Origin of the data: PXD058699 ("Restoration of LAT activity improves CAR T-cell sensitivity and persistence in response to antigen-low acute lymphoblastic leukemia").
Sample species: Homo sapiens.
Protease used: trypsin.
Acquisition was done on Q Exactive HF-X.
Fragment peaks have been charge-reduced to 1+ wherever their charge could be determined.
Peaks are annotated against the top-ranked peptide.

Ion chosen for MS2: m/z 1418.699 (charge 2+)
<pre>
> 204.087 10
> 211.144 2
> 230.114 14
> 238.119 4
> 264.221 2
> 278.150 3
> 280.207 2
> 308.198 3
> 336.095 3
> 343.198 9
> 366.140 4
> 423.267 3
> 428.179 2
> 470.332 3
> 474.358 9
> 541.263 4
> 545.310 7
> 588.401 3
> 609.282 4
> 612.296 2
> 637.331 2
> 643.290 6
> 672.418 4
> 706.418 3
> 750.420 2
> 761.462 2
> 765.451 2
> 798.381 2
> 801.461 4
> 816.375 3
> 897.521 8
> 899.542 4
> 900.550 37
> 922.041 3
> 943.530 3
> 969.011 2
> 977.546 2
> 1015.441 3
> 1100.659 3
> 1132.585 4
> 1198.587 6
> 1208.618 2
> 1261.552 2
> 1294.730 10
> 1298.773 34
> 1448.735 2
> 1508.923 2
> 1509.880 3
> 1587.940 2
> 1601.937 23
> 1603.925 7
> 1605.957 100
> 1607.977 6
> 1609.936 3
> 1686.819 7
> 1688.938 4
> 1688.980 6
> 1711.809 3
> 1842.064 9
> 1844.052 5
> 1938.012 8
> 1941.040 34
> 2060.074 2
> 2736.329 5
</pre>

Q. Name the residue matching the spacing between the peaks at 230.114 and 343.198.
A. A gap of 113.084 fits leucine or isoleucine (L/I), residue mass 113.084.

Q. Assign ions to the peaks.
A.
- y2 +LK(+4), 264.22
- y4 +PI, 474.36
- y5 +N, 588.40
- y8 +PSQ, 900.55
- y10 +SL, 1100.66
- y12 +PT, 1298.77
- y13^2 +L, 706.42
- y14 +P, 1508.92
- y15 +P, 1605.96
- y18 +PGT(ph), 1941.04
- b2 +TQ, 230.11
- b3 +L, 343.20
- y15-H2O, 1587.94
- y16-H3PO4, 1688.98
- y18-H3PO4^2, 922.04
- b7-H3PO4, 798.38
- internal-PL, 211.14
- internal-PPL, 308.20
- internal-PGT(ph), 336.10
- internal-PSQNPI, 637.33
- internal-PGT(ph)PPL, 643.29

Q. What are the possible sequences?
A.
#1 TQLWAS(ph)EPGT(ph)PPLPTSLPSQNPILK(+4) 99%